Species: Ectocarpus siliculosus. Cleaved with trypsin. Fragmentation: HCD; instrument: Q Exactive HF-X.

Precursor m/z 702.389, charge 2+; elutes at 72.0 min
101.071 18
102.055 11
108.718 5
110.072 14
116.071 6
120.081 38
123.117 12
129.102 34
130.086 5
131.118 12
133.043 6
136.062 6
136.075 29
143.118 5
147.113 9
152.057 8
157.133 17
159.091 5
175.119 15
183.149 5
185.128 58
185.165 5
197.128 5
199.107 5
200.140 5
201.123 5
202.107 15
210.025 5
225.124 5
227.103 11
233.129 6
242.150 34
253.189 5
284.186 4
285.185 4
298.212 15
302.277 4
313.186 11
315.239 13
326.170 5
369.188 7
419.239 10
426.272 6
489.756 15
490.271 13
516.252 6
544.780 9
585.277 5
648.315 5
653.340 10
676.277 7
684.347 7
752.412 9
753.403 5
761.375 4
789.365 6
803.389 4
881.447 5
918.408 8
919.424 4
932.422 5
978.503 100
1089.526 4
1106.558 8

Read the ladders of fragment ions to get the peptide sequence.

Since the precursor at m/z 702.389 has charge 2+, its neutral mass is 1402.763 Da.

Reading the y ions from the C-terminus, with water plus a proton (19.018) as the start:
y1 175.119: +156.101 = R
y3 419.239: +244.120 = a gap that could be F + P, or L/I + M
y4 490.271: +71.032 = A
y5 653.340: +163.069 = Y
y6 752.412: +99.072 = V
y7 881.447: +129.035 = E
y8 978.503: +97.056 = P
y9 1106.558: +128.055 = Q
The gap from the last y ion to the whole peptide (MH+) is 297.21, which corresponds to a gap that this step does not resolve

b ladder (N-terminus first), start = proton (1.007):
b2 185.128: +184.121 = a gap that could be A + L/I
b3 298.212: +113.084 = L/I
b4 426.272: +128.060 = Q

From these steps alone: [184.121 Da]LQPEVYA[244.120 Da]R. L stands for leucine or isoleucine, which have the same mass.

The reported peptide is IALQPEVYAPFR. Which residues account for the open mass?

Gap 184.121 -> IA (184.121)
Gap 244.120 -> PF (244.121)
Its calculated mass is 1402.761 Da, and the precursor gives 1402.763.

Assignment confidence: almost certain
Fragment assignments:
ion	m/z
y8	978.503
b2	185.128
imm. F	120.081
int LQ	242.150
imm. Y	136.075
imm. Q	101.071
a2	157.133
y1	175.119
y8++	489.756
b3	298.212
y4	490.271
imm. E	102.055
int ALQ	313.186
int PE	227.103
y5	653.340
y3	419.239
y9-H2O++	544.780
y6	752.412
y9	1106.558
b4	426.272
int PE-CO	199.107
y7	881.447
int PEV	326.170
y9-NH3	1089.526